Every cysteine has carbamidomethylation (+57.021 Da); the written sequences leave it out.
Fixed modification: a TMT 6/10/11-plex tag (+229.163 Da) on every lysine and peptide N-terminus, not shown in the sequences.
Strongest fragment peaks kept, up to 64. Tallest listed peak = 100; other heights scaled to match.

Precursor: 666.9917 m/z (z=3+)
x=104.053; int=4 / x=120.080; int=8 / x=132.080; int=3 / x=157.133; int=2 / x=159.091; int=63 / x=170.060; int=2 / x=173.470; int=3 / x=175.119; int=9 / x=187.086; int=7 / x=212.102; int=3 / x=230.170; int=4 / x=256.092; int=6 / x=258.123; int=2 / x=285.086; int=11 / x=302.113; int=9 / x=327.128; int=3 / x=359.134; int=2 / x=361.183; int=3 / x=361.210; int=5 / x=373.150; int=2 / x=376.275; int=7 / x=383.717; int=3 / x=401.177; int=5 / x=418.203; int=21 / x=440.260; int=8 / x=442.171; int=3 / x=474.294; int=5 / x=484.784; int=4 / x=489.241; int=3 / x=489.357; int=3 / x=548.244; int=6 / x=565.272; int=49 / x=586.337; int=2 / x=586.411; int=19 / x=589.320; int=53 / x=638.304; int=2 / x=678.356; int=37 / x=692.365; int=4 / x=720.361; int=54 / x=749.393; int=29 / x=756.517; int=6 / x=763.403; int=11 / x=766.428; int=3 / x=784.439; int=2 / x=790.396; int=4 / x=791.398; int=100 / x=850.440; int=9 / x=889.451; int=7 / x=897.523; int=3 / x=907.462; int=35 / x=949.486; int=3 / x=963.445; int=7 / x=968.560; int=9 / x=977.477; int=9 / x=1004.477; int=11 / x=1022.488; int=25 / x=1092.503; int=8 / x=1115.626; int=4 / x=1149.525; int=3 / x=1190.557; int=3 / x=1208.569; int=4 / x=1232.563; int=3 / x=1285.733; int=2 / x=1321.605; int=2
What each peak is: imm. M (104.05), imm. F (120.08), imm. W (159.09), y1 (175.12), intact tag (230.17), AW internal (258.12), WD internal (302.11), WDG internal (359.13), y3 (361.18), b1 (361.21), AWD internal (373.15), y4-NH3 (401.18), y4 (418.20), b2 (474.29), y5-NH3 (548.24), y5 (565.27), b3 (589.32), y6 (678.36), a4 (692.37), b4 (720.36), y7 (749.39), a5 (763.40), b5 (791.40), y8 (850.44), y9-H2O (889.45), y9 (907.46), a6 (949.49), b6 (977.48), y10-H2O (1004.48), y10 (1022.49), b7 (1092.50), b8 (1149.53), y11-H2O (1190.56), y11 (1208.57), b9-H2O (1232.56), b10 (1321.61)
Suggested sequence: MLDMAWDGTAIFGGER 0.99
Calculated monoisotopic mass: 1997.9542 Da | Precursor mass error: -0.5 ppm | Bonds covered: 14 of 15 | Protein: Redoxin domain-containing protein (CTHT_0017520, G0S2K2) | Protein's organism: Chaetomium thermophilum | Precursor neutral mass: 1997.953 Da | Order not fixed by the main ion series: G14-E15

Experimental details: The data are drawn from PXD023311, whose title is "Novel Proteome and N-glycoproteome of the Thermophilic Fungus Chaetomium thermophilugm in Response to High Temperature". Sample: Thermochaetoides thermophila. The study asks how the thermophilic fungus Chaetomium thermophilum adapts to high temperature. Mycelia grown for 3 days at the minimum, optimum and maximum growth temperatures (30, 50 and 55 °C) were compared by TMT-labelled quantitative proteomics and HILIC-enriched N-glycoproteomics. Sample conditions: strain: CGMCC 3.17990; material: mycelium; medium: CCM medium; time: 3 days growth; temperature: 30, 50 and 55 °C mixed in one TMT set; fraction: 6. Cleaved with trypsin. Mass spectrometer Q Exactive Plus, fragmentation HCD.